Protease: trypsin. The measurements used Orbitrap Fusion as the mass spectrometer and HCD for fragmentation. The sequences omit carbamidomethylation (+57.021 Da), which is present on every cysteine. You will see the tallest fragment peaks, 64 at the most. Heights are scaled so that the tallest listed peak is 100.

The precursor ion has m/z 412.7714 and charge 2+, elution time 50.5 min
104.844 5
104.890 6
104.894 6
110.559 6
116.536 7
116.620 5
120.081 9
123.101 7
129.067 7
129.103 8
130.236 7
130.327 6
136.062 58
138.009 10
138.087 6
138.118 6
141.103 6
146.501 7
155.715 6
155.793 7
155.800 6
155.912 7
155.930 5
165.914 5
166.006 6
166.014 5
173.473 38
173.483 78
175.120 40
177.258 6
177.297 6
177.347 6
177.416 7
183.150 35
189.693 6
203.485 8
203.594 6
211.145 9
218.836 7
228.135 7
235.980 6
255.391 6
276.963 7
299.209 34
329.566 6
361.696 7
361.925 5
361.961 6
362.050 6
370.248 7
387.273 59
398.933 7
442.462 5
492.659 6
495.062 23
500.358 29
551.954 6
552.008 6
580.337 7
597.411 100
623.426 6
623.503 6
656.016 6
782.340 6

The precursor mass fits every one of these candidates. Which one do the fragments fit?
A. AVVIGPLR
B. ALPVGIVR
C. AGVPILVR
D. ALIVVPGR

Answer: C

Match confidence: 95%
Peak assignments:
ion	m/z
y1	175.120
y3	387.273
y4	500.358
y5	597.411
y5^2	299.209
b2	129.067
b3	228.135
y3-17	370.248